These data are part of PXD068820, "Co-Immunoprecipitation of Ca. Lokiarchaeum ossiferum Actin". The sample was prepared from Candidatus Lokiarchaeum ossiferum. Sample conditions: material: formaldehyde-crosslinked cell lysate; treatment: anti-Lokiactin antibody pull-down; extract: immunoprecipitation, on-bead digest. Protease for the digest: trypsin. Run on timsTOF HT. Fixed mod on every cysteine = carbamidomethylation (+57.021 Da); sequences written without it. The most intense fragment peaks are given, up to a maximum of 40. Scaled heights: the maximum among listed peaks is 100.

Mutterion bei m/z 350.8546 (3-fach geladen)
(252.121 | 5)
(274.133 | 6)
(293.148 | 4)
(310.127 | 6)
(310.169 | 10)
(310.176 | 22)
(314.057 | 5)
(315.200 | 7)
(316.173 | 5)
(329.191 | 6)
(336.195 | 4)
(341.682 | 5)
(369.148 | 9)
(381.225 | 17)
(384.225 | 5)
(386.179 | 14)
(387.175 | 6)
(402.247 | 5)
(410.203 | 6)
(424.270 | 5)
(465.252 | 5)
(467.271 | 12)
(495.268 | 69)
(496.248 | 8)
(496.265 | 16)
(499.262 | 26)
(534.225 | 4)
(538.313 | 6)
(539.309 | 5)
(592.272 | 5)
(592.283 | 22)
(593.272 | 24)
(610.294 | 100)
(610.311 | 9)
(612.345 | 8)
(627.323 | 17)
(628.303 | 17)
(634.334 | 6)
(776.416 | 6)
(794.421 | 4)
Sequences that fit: {"ELRNDIYK": "highly likely"}
Calculated monoisotopic mass: 1049.5506 Da
Matched intensity: 53%
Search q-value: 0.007
Source protein: Dihydromethanophenazine:CoB--CoM heterodisulfide reductase subunit D (NEF87_004857, A0ABY6HYH4)
Residues: 6-13
Measured neutral mass: 1049.542 Da
Order not shown by the fragments: E1-D5, Y7-K8
Assigned peaks: y2-NH3 293.15, y2 310.18, b3-H2O 381.23, int(RND) 386.18, b4-H2O 495.27, b4-NH3 496.25, int(LRND) 499.26, b5-H2O 610.29, b5 628.30